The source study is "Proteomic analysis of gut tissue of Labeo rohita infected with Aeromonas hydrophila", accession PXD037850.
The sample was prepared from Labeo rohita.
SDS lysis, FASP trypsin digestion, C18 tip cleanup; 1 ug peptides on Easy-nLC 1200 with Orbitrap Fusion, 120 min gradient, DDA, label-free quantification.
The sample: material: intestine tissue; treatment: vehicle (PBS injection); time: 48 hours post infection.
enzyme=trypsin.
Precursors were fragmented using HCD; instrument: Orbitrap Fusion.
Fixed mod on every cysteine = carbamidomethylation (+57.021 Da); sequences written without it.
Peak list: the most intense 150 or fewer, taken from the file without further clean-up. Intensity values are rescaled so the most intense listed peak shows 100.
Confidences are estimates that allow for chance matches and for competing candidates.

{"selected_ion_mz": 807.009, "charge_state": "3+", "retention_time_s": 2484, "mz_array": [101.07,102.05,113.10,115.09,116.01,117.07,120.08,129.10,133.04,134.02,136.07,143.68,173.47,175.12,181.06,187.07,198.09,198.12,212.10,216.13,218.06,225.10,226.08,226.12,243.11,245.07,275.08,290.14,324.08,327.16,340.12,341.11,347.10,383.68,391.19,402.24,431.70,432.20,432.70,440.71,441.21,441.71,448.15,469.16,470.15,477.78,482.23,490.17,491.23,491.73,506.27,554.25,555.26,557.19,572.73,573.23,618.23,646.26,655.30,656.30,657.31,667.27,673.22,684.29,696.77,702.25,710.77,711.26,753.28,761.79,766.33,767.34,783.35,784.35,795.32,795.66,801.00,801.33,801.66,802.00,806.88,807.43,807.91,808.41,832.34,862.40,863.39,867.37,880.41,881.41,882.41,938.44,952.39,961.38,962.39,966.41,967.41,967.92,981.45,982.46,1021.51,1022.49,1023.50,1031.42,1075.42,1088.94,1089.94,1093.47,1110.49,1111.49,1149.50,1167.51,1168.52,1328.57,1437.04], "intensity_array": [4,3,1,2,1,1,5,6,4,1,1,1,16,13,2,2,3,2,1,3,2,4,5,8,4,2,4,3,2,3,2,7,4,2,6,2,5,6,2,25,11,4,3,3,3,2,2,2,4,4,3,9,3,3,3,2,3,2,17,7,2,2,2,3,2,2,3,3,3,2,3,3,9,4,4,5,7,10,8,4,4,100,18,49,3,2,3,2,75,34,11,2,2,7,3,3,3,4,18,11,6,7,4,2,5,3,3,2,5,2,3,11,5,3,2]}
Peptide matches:
* QNDESKFENCGETPQTYTDR (0.99)
PTMs: only the fixed ones
Elemental formula: C98H147N29O41S
Explained intensity: 60%
Source protein: Sodium/potassium-transporting ATPase subunit beta (H4Q32_012121, A0ABQ8ML33)
Residues: 116-135
Organism: Labeo rohita
Order not shown by the fragments: Q1-N2, E4-C10
Assigned peaks: {"101.07": "a1+", "102.05": "imm E", "120.08": "imm F", "133.04": "imm C(cam)", "136.07": "imm Y", "175.12": "y1+", "187.07": "int GE", "198.12": "int PQ-CO", "216.13": "int SK", "218.06": "int CG", "225.10": "b2-H2O+", "226.08": "b2-NH3+", "226.12": "int PQ", "243.11": "b2+", "245.07": "int DE", "275.08": "int NC", "290.14": "y2+", "327.16": "int TPQ", "340.12": "b3-H2O+", "341.11": "b3-NH3+", "347.10": "int CGE", "391.19": "y3+", "431.70": "y7-H2O++", "432.20": "y7-NH3++", "432.70": "y7-NH3++ 13C", "440.71": "y7++", "441.21": "y7++ 13C", "441.71": "y7++ 13C2", "448.15": "int CGET", "469.16": "b4-H2O+", "470.15": "b4-NH3+", "482.23": "y8-H2O++", "491.23": "y8++", "491.73": "y8++ 13C", "554.25": "y4+", "555.26": "y4+ 13C", "557.19": "b5-NH3+", "618.23": "b10-NH3++", "655.30": "y5+", "656.30": "y5+ 13C", "684.29": "b6-H2O+", "710.77": "b12-H2O++", "711.26": "b12-NH3++", "761.79": "b13-NH3++", "766.33": "y6-NH3+", "783.35": "y6+", "784.35": "y6+ 13C", "801.00": "prec-H2O+++", "801.33": "prec-H2O+++ 13C", "801.66": "prec-H2O+++ 13C2", "802.00": "prec-H2O+++ 13C3", "832.34": "b7-NH3+", "862.40": "y7-H2O+", "880.41": "y7+", "881.41": "y7+ 13C", "882.41": "y7+ 13C2", "961.38": "b8-NH3+", "981.45": "y8+", "982.46": "y8+ 13C", "1031.42": "y17++", "1075.42": "b9-NH3+", "1088.94": "y18++", "1093.47": "y9-NH3+", "1110.49": "y9+", "1111.49": "y9+ 13C", "1149.50": "y10-H2O+", "1167.51": "y10+"}